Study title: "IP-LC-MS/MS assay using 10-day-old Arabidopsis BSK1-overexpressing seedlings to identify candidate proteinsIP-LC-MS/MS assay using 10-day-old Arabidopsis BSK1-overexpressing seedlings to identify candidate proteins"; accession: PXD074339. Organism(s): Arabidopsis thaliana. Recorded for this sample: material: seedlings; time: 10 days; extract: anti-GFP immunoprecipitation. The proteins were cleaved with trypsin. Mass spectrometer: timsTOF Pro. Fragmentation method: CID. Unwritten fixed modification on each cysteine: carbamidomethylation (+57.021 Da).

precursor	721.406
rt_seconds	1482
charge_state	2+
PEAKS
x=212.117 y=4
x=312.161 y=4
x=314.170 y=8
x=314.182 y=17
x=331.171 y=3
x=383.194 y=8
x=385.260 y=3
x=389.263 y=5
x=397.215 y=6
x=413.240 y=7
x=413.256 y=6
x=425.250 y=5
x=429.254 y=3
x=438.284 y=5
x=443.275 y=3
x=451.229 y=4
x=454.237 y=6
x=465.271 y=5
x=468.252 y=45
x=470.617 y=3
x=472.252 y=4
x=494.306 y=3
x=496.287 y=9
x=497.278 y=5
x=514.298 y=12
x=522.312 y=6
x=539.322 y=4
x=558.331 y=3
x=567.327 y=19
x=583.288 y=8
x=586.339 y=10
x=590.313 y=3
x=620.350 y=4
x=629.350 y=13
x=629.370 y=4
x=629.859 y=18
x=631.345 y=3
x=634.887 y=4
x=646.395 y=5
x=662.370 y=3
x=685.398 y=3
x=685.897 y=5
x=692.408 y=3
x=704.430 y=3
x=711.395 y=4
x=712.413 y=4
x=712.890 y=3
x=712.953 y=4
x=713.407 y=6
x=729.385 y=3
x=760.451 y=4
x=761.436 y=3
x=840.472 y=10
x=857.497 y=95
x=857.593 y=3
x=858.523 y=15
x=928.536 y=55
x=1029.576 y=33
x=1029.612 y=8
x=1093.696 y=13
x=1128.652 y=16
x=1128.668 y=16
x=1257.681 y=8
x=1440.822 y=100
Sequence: AIEVTAPGGGSLNKK (prob. 99%)
Mods: none | Elemental formula: C62H108N18O21 | Intensity explained: 45% | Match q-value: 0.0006
Marked peaks: 314.17: b3+ | 413.24: b4+ | 429.25: y9++ | 496.29: b5-H2O+ | 514.30: b5+ | 567.33: b6-H2O+ | 620.35: y13-H2O++ | 629.35: y13++ | 629.37: y6-NH3+ | 646.40: y6+ | 685.40: y7-H2O+ | 685.90: y14++ | 712.41: p-H2O++ | 712.89: p-NH3++ | 760.45: y8+ | 840.47: y9-NH3+ | 857.50: y9+ | 928.54: y10+ | 1029.58: y11+ | 1128.65: y12+ | 1257.68: y13+